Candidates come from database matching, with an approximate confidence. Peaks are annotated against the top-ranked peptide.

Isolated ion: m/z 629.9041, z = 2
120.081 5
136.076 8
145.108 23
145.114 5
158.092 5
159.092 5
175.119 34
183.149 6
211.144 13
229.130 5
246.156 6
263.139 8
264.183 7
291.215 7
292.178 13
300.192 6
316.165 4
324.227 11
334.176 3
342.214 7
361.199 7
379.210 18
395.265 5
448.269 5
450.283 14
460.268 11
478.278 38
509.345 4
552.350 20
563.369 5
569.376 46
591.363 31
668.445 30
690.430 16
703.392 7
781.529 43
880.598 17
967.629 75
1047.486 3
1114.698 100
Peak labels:
m/z 120.081: imm(F)
m/z 145.108: whole tag
m/z 158.092: y1-NH3
m/z 175.119: y1
m/z 183.149: int(PL-CO)
m/z 211.144: int(PL)
m/z 229.130: y2-NH3
m/z 246.156: y2
m/z 264.183: a1
m/z 292.178: b1
m/z 300.192: int(SVL)
m/z 324.227: int(PLL)
m/z 342.214: y3-NH3
m/z 361.199: b2-H2O
m/z 379.210: b2
m/z 395.265: int(PLLA)
m/z 450.283: a3
m/z 460.268: b3-H2O
m/z 478.278: b3
m/z 552.350: y5-NH3
m/z 563.369: a4
m/z 569.376: y5
m/z 591.363: b4
m/z 668.445: y6
m/z 690.430: b5
m/z 781.529: y7
m/z 880.598: y8
m/z 967.629: y9
Sequence: [iTRAQ4plex]-FSVLVPLLAR 99%
Modified residues: an iTRAQ 4-plex tag on the N-terminus; Chemical formula: C58[13C]3H103N14[15N]O13; Precursor mass error: +0.5 ppm; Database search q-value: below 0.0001; Protein match: Peroxisomal coenzyme A diphosphatase NUDT7 (Nudt7, Q99P30); Taxon: Mus musculus; Neutral mass: 1257.794 Da

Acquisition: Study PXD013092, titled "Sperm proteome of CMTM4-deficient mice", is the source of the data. Origin (species): Mus musculus. Sample details: material: sperm; itraq mix: Cmtm4 knockout and wild type. Protein cleavage by trypsin. MS used: Q Exactive.